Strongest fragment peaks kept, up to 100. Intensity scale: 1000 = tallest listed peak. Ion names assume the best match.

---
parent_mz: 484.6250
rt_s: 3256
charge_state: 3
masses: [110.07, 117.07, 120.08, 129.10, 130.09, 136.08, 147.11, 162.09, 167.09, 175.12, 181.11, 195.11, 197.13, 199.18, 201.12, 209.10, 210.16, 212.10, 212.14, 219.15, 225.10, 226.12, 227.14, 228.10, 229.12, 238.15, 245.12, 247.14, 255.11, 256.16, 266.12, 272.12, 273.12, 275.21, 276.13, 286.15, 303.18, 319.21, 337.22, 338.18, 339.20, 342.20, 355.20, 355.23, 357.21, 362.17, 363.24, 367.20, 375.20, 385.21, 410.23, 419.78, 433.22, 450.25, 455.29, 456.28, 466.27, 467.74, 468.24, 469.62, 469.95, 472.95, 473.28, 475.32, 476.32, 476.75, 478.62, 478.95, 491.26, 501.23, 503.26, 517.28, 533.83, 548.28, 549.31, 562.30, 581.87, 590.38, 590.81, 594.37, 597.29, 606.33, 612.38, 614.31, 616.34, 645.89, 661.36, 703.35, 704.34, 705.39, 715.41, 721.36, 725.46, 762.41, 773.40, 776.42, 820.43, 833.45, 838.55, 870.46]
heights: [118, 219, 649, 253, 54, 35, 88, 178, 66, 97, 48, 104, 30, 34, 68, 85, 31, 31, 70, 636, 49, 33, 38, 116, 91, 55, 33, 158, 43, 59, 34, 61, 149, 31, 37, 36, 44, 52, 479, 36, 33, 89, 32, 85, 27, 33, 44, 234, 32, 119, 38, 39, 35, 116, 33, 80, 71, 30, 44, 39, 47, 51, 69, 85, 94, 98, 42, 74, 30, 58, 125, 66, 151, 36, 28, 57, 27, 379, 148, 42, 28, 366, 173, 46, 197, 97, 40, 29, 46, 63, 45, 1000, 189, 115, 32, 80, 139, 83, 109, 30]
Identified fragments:
y10 2+	590.38
y1-H2O	129.10
a1	117.07
y6	725.46
y5	612.38
y9 2+	533.83
b2	273.12
immonium H	110.07
y7	838.55
y11-NH3 2+	645.89
y8 2+	476.32
internal LDI	342.20
y1	147.11
y4	475.32
parent-NH3 3+	478.95
b4	501.23
y1-NH3	130.09
b5	614.31
y6 2+	363.24
b2-H2O	255.11
parent-H2O 3+	478.62
y5-H2O	594.37
y7 2+	419.78
internal IHS	338.18
internal LDII	455.29
a2	245.12
y2	275.21
b5-NH3	597.29
Match: (+57.02)-SQLDIIIHSLKK - moderate, 70% or something else - very weak, 30%

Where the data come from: The sample was sourced from Homo sapiens. Sample conditions: material: immunoprecipitated FOXK2 protein; extract: FOXK2 immunoprecipitation, S-Trap digest. Proteins were digested with trypsin. Precursors were fragmented using HCD; instrument: Orbitrap Fusion Lumos.